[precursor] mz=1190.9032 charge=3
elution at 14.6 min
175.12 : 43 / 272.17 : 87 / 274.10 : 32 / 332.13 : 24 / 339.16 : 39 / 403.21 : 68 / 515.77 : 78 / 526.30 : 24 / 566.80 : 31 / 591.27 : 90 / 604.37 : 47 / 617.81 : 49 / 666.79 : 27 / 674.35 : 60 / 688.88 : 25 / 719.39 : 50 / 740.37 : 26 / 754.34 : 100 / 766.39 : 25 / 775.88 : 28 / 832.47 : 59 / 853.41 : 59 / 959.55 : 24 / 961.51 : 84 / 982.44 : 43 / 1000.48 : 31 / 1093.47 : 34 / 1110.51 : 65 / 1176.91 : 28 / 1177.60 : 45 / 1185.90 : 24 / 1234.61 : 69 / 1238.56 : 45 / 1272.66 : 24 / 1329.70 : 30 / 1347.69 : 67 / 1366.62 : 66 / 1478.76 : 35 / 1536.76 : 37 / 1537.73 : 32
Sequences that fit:
1. [TMTpro]-VAEDLESEGLMAEEVQAVQQQEVYGMMPR (0.99)
Modified residues: a TMTpro tag on the N-terminus
Formula: C145[13C]7H245N37[15N]2O53S3
Error: -3.8 ppm
Intensity explained: 68%
From protein: Spectrin alpha chain, non-erythrocytic 1 (SPTAN1, Q13813)
Residues: 1153-1181
Protein's organism: Homo sapiens
Assignments: y1+ (175.12); y2+ (272.17); int SEG (274.10); y3+ (403.21); y5+ (591.27); b3+ (604.37); b4+ (719.39); y6+ (754.34); b5+ (832.47); y7+ (853.41); b6+ (961.51); y8+ (982.44); y9-NH3+ (1093.47); y9+ (1110.51); b8+ (1177.60); b9+ (1234.61); y10+ (1238.56); b10-H2O+ (1329.70); b10+ (1347.69); y11+ (1366.62); b11+ (1478.76); y13+ (1536.76)

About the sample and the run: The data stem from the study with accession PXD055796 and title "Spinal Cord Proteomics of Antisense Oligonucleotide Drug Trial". Source organism: Homo sapiens. Protein cleavage by trypsin. Instrument = Orbitrap Astral; fragmentation = HCD.